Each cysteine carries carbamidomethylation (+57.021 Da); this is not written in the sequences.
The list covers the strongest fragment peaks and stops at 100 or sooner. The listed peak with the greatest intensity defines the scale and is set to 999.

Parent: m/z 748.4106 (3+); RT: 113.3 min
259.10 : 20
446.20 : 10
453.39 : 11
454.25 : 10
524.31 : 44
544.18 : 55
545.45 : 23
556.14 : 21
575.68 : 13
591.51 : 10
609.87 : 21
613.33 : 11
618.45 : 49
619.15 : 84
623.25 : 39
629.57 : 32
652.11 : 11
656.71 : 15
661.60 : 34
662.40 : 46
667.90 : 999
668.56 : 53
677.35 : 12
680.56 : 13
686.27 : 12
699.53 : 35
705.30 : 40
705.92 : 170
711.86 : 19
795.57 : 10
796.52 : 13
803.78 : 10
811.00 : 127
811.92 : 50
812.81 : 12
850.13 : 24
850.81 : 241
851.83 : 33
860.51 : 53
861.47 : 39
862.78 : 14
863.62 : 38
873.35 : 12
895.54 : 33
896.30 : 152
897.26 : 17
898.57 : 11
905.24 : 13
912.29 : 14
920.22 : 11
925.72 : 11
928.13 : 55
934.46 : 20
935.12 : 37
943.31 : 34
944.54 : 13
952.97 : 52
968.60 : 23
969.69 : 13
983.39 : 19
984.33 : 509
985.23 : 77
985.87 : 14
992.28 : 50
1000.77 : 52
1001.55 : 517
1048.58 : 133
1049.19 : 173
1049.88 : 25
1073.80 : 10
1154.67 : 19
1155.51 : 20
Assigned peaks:
544.18 → y_5
811.00 → y_15²⁺
860.51 → y_16²⁺
896.30 → y_17²⁺
1001.55 → y_19²⁺
667.90 → y_19³⁺
524.31 → b_5
623.25 → b_6
850.81 → b_16²⁺
984.33 → b_19²⁺
259.10 → y_2-H2O
968.60 → b_9-H2O
1048.58 → b_20²⁺ or y_20-H2O²⁺
969.69 → b_9-H2O 13C
First choice: [+42.0106]-SLPIAVYSLSVKGKDVPAVEE [near certain]
PTMs: acetylation on the N-terminus | Formula: C102H167N23O33 | Theoretical neutral mass: 2242.2097 Da | Explained intensity: 62% | Bonds covered: 6 of 20 | Protein: FK506-binding protein 39 kDa (fkbp39, O74191) | Protein positions: 2-22 | Neutral mass: 2242.210 Da | Order taken from the database: S1-L2, P3-I4, Y7-V16, P17-V19

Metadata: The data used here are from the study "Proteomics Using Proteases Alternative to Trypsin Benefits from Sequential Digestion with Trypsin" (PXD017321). The sample under study is from Schizosaccharomyces pombe OY26. The sample: strain: oy26; material: whole cell lysate; extract: in-gel digest with GluC. Digest: Glu-C. Setup: LTQ Orbitrap Elite, CID. Fragment tolerance: 0.5 m/z.